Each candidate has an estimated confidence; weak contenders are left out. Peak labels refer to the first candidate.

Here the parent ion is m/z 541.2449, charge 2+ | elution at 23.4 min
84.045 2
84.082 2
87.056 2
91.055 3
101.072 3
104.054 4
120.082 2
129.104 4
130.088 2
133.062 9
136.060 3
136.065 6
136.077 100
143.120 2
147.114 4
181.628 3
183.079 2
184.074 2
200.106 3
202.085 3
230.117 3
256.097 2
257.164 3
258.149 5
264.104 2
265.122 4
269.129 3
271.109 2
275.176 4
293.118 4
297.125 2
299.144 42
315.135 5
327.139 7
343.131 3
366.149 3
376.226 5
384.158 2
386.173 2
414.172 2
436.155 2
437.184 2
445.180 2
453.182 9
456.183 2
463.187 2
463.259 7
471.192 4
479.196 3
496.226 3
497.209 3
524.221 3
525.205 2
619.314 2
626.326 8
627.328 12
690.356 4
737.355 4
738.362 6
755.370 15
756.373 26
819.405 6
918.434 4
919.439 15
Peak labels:
84.045 → imm. E-18
84.082 → imm. K-17
101.072 → imm. Q
129.104 → y1-18
130.088 → y1-17
136.077 → imm. Y
147.114 → y1
230.117 → int TQ
257.164 → y2-18
258.149 → y2-17
265.122 → int YE-28
275.176 → y2
293.118 → int YE
299.144 → a2
327.139 → b2
376.226 → y3
456.183 → b3
463.259 → y4
626.326 → y5
737.355 → y6-18
755.370 → y6
918.434 → y7
Match: YYEYSTQK
Confidence in the match: high, 99%
Modified residues: none
Chemical formula: C50H68N10O17
Intensity explained: 57%
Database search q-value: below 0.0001

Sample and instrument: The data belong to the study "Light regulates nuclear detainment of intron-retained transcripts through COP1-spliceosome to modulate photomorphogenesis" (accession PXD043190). Organism: Arabidopsis thaliana. Conditions of this sample: genotype: DCS1 overexpression (YFP tag); treatment: immunoprecipitation bait DCS1 (YFP tag). Peptides were produced with trypsin as the protease. How were the spectra acquired? On Orbitrap Fusion, using HCD.